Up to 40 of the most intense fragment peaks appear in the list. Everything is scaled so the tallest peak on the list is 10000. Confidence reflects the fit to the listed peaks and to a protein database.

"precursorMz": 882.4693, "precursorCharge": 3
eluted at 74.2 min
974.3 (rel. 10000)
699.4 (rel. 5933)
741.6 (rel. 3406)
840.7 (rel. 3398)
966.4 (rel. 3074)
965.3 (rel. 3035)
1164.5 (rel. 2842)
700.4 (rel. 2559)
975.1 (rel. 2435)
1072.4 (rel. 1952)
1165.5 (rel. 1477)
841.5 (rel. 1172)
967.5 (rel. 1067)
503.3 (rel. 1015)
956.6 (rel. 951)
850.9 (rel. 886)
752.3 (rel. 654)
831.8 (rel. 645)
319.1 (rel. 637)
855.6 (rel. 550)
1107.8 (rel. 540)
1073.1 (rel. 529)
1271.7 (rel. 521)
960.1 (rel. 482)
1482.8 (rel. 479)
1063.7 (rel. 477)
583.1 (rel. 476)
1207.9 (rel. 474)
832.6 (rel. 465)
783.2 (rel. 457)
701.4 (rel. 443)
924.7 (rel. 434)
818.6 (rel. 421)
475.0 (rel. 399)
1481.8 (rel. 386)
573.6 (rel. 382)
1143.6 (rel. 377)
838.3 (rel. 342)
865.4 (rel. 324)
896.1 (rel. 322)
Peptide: K[TMT6plex]SEYTQPTPIQC[Carbamidomethyl]QGVPVALSGR (good, 90%) / [TMT6plex]-KSEYTQPTPIQC[Carbamidomethyl]QGVPVALSGR (speculative, 10%)
Modified residues: a TMT 6/10/11-plex tag on K1 and carbamidomethylation on C12
Molecular formula: C112[13C]4H190N31[15N]O36S
Calculated mass: 2644.3846 Da
Backbone bonds with an ion: 11 of 21
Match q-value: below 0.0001
Taxon: Homo sapiens
Order not fixed by the main ion series: K1-T5, P7-T8, P9-I10, C12-Q13, P16-V17, S20-R22
Fragment annotation under the best match:
mz,ion
319.1,y3
503.3,y5
699.4,y7
700.4,y7 isotope
741.6,y14^2+
838.3,b5
840.7,y16^2+
855.6,y9
924.7,b14^2+
966.4,b6
967.5,b6 isotope
974.3,b15^2+
1072.4,b17^2+
1107.8,b18^2+
1143.6,y11
1164.5,b8 or b19^2+
1271.7,y12
1481.8,y14

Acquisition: This one is from Homo sapiens. The sample: strain: SH-SY5Y; material: cell lysate; extract: streptavidin enrichment of probe-labelled proteins. Protease for the digest: trypsin. Spectra from Orbitrap Fusion Lumos, fragmentation method CID. Fragment m/z values are accurate only to about 0.5.